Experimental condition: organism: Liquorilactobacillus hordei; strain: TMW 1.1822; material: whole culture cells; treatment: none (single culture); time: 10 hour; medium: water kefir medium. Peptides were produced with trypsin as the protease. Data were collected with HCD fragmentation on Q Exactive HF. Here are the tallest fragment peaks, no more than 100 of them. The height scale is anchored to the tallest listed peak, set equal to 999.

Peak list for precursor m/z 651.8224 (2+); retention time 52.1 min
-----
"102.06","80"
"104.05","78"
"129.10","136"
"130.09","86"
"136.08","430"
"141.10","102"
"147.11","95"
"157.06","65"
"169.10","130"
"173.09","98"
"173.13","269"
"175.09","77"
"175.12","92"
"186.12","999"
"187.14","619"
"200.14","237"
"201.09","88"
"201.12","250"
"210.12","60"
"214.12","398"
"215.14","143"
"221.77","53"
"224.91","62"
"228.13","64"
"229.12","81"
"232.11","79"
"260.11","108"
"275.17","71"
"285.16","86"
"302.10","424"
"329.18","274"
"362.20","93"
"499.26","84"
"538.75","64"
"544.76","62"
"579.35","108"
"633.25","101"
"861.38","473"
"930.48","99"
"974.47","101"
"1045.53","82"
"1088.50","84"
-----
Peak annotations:
* 147.11 = y1
* 275.17 = y3
* 362.20 = y4
* 499.26 = y5
* 861.38 = y9
* 974.47 = y10
* 1088.50 = y11
* 544.76 = y11²⁺
* 215.14 = b2
* 329.18 = b3
* 129.10 = y1-H2O
* 130.09 = y1-NH3
* 186.12 = y2-H2O
* 187.14 = a2
* 285.16 = int(NIG)
* 104.05 = immonium M
Sequence: TLNIGSM(ox)AHSAGK 90%
Elemental formula: C53H91N17O19S | Mass error: -7.3 ppm | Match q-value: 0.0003